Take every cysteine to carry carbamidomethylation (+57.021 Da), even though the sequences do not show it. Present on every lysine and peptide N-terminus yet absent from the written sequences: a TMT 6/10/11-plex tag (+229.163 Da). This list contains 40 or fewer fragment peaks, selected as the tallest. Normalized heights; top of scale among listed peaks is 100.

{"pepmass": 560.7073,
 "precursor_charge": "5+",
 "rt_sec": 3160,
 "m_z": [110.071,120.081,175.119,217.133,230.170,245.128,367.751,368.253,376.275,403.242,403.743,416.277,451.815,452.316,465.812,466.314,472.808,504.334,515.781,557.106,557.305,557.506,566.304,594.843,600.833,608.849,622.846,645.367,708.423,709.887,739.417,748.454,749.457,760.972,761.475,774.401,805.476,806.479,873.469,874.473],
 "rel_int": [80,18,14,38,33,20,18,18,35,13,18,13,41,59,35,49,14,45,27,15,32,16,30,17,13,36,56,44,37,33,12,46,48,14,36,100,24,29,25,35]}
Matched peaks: 110.071: imm(H) | 175.119: y1 | 230.170: whole tag | 472.808: y6++ | 515.781: b7++ | 557.106: precursor-H2O^5 | 557.305: precursor-NH3^5 | 557.506: precursor-NH3^5 M+1 | 566.304: b8++ | 594.843: y8++ | 622.846: b9++ | 645.367: y9++ | 709.887: y10++
Best match: LGLMRDDTLHETEDVKEAIR
Match confidence: 0.90
Modified residues: only the fixed ones | Formula: C114[13C]8H205N31[15N]2O39S | Precursor error: -0.0 ppm | Share of listed intensity explained: 32% | Cleavages seen: 8 of 19 | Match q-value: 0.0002 | Species: Mus musculus | Measured neutral mass: 2798.500 Da | Residues the ladder does not order: L1-D7, E13-D14, V15-I19

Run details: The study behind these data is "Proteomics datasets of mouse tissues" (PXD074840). The sample under study is from Mus musculus. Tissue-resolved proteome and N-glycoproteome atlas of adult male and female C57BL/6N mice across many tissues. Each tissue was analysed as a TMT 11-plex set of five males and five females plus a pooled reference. Recorded for this sample: strain: C57BL/6N; sex: male and female mixed in TMT set. Peptides were generated by digestion with trypsin. Which instrument and fragmentation? Orbitrap Exploris 240 and HCD.